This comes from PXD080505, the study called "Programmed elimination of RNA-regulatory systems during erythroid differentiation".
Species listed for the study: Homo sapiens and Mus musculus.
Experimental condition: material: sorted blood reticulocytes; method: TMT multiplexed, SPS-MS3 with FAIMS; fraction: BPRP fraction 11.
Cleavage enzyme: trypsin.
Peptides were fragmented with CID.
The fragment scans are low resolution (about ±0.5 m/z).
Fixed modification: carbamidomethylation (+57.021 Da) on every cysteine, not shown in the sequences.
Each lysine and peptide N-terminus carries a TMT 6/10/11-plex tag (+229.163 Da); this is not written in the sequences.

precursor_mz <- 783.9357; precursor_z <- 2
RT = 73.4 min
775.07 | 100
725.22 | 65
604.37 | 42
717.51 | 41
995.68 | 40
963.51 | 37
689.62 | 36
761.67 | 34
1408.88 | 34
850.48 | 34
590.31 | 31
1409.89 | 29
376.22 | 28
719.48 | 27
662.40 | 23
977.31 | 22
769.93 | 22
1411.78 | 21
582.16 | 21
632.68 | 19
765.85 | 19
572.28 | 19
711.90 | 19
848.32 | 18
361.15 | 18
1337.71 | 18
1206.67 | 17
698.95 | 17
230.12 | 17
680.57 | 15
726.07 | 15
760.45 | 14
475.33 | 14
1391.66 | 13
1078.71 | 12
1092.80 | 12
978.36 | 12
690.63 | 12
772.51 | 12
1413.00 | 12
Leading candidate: MNEIMETLK (99%)
PTMs: only the fixed ones; Chemical formula: C62[13C]8H121N13[15N]2O20S2; Calculated monoisotopic mass: 1565.8563 Da; Explained intensity: 48%; Bond coverage: 8 of 8; Measured neutral mass: 1565.857 Da; Stretches of unproven order: none
Identified fragments: 361.15 b1, 376.22 y1, 475.33 b2, 572.28 y3-H2O, 590.31 y3, 604.37 b3, 717.51 b4, 719.48 y4, 775.07 p-H2O 2+, 848.32 b5, 850.48 y5, 963.51 y6, 977.31 b6, 978.36 b6 13C, 1078.71 b7, 1092.80 y7, 1206.67 y8